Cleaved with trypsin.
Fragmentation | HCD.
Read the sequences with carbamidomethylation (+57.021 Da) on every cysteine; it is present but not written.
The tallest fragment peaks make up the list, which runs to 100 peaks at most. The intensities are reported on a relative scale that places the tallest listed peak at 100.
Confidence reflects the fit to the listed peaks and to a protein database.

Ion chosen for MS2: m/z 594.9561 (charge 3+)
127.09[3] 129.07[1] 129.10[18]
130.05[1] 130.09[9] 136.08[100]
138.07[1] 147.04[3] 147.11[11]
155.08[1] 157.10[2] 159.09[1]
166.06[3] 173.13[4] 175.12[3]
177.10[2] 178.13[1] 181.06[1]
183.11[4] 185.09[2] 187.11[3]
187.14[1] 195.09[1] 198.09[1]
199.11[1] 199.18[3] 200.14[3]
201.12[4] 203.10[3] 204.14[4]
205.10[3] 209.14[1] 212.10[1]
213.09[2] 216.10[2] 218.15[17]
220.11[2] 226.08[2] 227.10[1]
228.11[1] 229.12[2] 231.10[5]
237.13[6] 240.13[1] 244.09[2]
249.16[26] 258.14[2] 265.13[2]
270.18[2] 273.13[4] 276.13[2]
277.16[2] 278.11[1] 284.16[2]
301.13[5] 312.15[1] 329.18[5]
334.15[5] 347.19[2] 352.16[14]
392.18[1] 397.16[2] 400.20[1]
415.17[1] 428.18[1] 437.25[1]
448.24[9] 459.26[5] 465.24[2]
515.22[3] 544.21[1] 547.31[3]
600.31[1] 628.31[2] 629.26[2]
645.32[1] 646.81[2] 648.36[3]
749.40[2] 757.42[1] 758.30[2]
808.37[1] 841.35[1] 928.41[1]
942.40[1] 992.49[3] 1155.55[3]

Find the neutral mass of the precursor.
Multiplying (m/z − 1.00728) by 3 gives a neutral mass of 1781.846 Da.

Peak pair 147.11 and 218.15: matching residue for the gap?
Between the peaks lies a gap of 71.04, matching alanine (A), for which the residue mass is 71.04.

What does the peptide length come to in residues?
A total of 15 residues.

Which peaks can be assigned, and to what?
147.11 (y(1) +K) | 218.15 (y(2) +A) | 347.19 (y(3) +E) | 448.24 (y(4) +T) | 547.31 (y(5) +V) | 648.36 (y(6) +T) | 749.40 (y(7) +T) | 992.49 (y(9) +NE) | 1155.55 (y(10) +Y) | 646.81 (y(11)^2 +H) | 277.16 (b(2) +YI) | 392.18 (b(3) +D) | 628.31 (b(5) +VH) | 129.10 (y(1)-H2O) | 130.09 (y(1)-NH3) | 200.14 (y(2)-H2O) | 201.12 (y(2)-NH3) | 329.18 (y(3)-H2O) | 249.16 (a(2)) | 600.31 (a(5)) | 185.09 (internal TT-H2O) | 203.10 (internal TT) | 209.14 (internal VH-CO) | 213.09 (internal ET-H2O) | 216.10 (internal NE-CO) | 226.08 (internal NE-H2O) | 229.12 (internal ID) | 231.10 (internal ET) | 237.13 (internal VH) | 244.09 (internal NE) | 273.13 (internal HY-CO) | 278.11 (internal YN) | 301.13 (internal HY) | 352.16 (internal DVH) | 400.20 (internal VHY) | 415.17 (internal HYN) | 465.24 (internal IDVH) | 515.22 (internal DVHY) | 544.21 (internal HYNE) | 136.08 (imm. Y)

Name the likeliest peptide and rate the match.
1. YIDVHYNETTVTEAK: firm, 99%

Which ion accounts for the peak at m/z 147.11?
Peak at m/z 147.11, assigned y(1): the last residue (K), charge 1+.

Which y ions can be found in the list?
y1, y2, y3, y4, y5, y6, y7, y9, y10 and y11.